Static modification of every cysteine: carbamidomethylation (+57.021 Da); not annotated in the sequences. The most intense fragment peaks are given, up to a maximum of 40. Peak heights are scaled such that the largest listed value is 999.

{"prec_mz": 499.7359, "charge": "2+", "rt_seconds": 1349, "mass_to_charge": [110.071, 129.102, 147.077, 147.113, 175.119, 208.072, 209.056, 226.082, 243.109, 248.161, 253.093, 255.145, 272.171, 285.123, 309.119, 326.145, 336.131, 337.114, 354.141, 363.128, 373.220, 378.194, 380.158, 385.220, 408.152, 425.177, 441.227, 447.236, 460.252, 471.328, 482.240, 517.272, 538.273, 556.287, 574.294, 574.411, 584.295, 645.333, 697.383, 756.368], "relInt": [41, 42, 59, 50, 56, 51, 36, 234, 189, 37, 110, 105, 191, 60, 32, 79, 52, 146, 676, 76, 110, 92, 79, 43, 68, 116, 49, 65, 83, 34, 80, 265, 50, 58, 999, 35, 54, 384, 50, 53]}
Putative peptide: (pyro)-QNQAGGSTPR
Est. probability: 99%
Mods: cyclisation to pyroglutamate on the N-terminus | Theoretical neutral mass: 997.4577 Da | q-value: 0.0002 | Protein match: Tardigrade-unique protein with predicted mitochondria targeting peptide 2 (ATPM2, A0A0E4AW71) | Precursor neutral mass: 997.457 Da | Stretches of unproven order: Q1-N2
Matched peaks:
mz,ion
175.119,y1
208.072,b2-H2O
209.056,b2-NH3
226.082,b2
243.109,internal NQ
255.145,y2-NH3
272.171,y2
326.145,a3
336.131,b3-H2O
337.114,b3-NH3
354.141,b3
373.220,y3
378.194,y8-H2O(2+)
408.152,b4-NH3
425.177,b4
460.252,y4
517.272,y5
556.287,y6-H2O
574.294,y6
645.333,y7
756.368,y8-NH3

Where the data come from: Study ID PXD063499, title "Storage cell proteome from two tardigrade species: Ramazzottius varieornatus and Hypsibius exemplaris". The study's record names Ramazzottius varieornatus and Hypsibius exemplaris. Sample details: material: storage cells; treatment: starved 48 h. The protease here was trypsin. Peptides were fragmented with HCD and the spectra were recorded on Orbitrap Exploris 480.